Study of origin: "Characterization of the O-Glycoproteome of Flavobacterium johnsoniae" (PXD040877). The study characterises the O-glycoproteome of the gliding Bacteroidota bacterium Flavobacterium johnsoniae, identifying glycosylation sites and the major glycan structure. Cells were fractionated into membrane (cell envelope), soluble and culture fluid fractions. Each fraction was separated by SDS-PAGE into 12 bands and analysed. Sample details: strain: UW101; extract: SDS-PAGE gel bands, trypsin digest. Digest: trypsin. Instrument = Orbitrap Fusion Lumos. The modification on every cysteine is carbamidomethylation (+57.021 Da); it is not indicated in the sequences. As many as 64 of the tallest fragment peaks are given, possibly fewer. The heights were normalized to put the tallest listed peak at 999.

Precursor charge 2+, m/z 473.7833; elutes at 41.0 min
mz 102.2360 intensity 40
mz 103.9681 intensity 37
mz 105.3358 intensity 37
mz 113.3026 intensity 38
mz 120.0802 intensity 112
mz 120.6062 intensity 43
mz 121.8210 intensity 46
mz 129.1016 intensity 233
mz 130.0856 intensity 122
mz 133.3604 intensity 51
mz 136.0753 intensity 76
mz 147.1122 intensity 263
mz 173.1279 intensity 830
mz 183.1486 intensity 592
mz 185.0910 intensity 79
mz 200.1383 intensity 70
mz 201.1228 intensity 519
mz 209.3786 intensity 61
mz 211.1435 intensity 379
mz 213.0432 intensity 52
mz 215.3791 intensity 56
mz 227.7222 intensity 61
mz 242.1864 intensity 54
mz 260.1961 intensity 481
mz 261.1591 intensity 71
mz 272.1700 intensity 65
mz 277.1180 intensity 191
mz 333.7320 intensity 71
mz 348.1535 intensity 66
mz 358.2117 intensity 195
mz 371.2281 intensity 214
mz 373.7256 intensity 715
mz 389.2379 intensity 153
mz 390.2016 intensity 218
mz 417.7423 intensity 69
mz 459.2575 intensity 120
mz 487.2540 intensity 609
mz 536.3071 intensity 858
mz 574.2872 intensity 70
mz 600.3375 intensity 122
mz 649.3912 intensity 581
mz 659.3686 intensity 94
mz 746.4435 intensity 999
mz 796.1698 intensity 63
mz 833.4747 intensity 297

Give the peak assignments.
120.0802 -> imm. F | 129.1016 -> y1-H2O | 130.0856 -> y1-NH3 | 147.1122 -> y1 | 173.1279 -> a2 | 183.1486 -> int PL-CO | 185.0910 -> int SP | 201.1228 -> b2 | 211.1435 -> int PL | 242.1864 -> y2-H2O | 260.1961 -> y2 | 261.1591 -> int LF | 277.1180 -> int FE | 358.2117 -> int PLF | 371.2281 -> y3-H2O | 373.7256 -> y6²⁺ | 389.2379 -> y3 | 390.2016 -> int LFE | 487.2540 -> int PLFE | 536.3071 -> y4 | 600.3375 -> int PLFEL | 649.3912 -> y5 | 746.4435 -> y6 | 833.4747 -> y7

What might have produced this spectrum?
* ISPLFELK [99%]